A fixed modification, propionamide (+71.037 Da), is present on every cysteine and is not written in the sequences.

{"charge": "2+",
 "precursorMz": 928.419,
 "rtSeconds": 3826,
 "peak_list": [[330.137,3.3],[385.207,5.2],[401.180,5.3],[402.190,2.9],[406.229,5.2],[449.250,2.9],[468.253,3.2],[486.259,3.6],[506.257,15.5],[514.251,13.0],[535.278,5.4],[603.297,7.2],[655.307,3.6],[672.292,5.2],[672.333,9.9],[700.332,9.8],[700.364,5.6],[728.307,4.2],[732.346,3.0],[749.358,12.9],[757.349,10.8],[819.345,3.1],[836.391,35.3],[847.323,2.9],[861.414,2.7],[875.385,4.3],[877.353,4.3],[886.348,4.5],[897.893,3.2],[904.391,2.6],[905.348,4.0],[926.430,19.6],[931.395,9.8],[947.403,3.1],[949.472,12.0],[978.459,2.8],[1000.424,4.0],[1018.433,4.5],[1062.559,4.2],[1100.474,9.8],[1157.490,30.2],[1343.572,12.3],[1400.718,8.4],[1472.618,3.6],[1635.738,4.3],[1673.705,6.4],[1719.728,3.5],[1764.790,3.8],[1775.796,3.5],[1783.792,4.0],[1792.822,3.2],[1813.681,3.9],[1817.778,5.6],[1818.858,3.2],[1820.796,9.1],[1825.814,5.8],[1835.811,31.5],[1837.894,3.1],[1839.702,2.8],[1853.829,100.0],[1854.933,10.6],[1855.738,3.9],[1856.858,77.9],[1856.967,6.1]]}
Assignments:
mz,ion
406.229,y4
535.278,y5
672.292,y11²⁺
728.307,y12-NH3²⁺
926.430,y8
1100.474,y9
1157.490,y10
1343.572,y11
1472.618,y12
Suggested sequence: ALAQEWGCPFM[Oxidation]ETSAK
Est. probability: 90%
Modifications: oxidation on M11
Intensity explained: 15%
Taxon: Homo sapiens
Order taken from the database: A1-Q4, P9-M11, T13-K16

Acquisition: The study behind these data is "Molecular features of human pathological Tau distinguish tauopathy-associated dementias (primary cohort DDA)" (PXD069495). Organism: Homo sapiens. The sample: material: cerebral cortex; clinical group: chronic traumatic encephalopathy; extract: sarkosyl-insoluble fraction. Peptides were produced with trypsin as the protease. Acquisition instrument: timsTOF Pro.